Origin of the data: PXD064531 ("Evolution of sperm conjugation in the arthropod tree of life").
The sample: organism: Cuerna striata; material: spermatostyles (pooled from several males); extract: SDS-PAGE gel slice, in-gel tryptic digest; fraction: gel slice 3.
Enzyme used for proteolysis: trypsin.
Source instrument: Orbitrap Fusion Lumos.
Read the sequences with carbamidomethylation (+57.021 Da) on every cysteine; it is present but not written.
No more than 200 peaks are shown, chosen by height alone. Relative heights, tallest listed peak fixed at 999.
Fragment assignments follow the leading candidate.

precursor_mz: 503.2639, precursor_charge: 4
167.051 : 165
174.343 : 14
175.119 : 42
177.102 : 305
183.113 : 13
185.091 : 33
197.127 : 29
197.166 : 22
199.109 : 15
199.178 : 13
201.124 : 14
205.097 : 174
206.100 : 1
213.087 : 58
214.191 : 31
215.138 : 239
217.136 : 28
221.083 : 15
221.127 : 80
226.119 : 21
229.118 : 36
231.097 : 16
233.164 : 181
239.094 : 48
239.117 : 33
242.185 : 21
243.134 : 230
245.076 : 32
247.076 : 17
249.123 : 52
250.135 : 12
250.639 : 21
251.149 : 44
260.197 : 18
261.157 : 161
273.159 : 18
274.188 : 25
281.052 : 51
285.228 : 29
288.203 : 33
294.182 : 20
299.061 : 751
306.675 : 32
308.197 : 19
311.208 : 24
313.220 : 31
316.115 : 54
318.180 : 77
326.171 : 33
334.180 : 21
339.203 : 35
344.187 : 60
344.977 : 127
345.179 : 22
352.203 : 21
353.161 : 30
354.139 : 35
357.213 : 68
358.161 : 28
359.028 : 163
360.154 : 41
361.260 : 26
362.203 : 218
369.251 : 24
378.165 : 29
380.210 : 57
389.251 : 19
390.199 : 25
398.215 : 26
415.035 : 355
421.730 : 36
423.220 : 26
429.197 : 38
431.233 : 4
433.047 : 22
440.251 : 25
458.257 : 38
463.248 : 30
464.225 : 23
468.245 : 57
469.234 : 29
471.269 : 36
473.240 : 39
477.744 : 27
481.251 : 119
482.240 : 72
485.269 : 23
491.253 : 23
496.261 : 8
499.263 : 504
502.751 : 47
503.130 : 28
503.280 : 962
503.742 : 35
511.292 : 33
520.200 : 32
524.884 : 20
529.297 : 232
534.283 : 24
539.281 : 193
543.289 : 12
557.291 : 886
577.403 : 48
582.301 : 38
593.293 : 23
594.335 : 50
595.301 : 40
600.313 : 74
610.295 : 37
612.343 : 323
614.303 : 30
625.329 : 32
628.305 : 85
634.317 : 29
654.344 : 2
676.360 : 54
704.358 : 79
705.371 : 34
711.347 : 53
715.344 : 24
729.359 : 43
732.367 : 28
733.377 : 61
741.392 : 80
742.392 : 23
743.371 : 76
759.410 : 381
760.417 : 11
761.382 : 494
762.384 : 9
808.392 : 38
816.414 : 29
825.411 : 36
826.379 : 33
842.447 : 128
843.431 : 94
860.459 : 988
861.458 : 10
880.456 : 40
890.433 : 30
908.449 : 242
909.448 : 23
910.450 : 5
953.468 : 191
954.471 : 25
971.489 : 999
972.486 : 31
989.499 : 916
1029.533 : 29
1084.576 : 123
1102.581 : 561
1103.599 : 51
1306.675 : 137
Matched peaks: 177.102: int. FG-CO | 201.124: int. LD-CO | 205.097: int. FG | 206.100: int. FG 13C | 213.087: int. ET-H2O | 214.191: a2 | 215.138: int. LE-CO | 221.127: int. TF-CO | 229.118: int. LD | 231.097: int. ET | 242.185: b2 | 243.134: int. LE | 245.076: int. DE | 249.123: int. TF | 250.135: y4^2 | 251.149: int. LH | 261.157: y2 | 306.675: y5^2 | 316.115: int. DEA | 318.180: int. GFL | 339.203: b3-H2O | 345.179: y3-NH3 | 357.213: b3 | 358.161: int. LDE | 360.154: int. ETF-H2O | 362.203: y3 | 378.165: int. ETF | 380.210: y6^2 | 390.199: int. FLE | 398.215: int. FLH | 421.730: y7-H2O^2 | 429.197: int. LDEA | 468.245: b4-H2O | 469.234: b4-NH3 | 481.251: y4-H2O | 482.240: y4-NH3 | 499.263: y4 | 529.297: a5 | 539.281: b5-H2O | 543.289: y9-NH3^2 | 557.291: b5 | 594.335: y5-H2O | 612.343: y5 | 625.329: y10^2 | 676.360: a6 | 704.358: b6 | 743.371: b7-H2O | 759.410: y6 | 760.417: y6 13C | 761.382: b7 | 762.384: b7 13C | 816.414: b14-NH3^2 | 842.447: y7-H2O | 843.431: y7-NH3 | 860.459: y7 | 861.458: y7 13C | 880.456: a8 | 890.433: b8-H2O | 908.449: b8 | 909.448: b8 13C | 910.450: b8 13C2 | 971.489: y8-H2O | 972.486: y8-H2O 13C | 989.499: y8 | 1084.576: y9-H2O | 1102.581: y9 | 1306.675: y11
Best candidate: KLDEAFGFLETFLHTNK
Estimated confidence: 99%
Backbone bonds with an ion: 13 of 16
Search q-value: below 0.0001
Residues the ladder does not order: K1-L2, E4-A5, N16-K17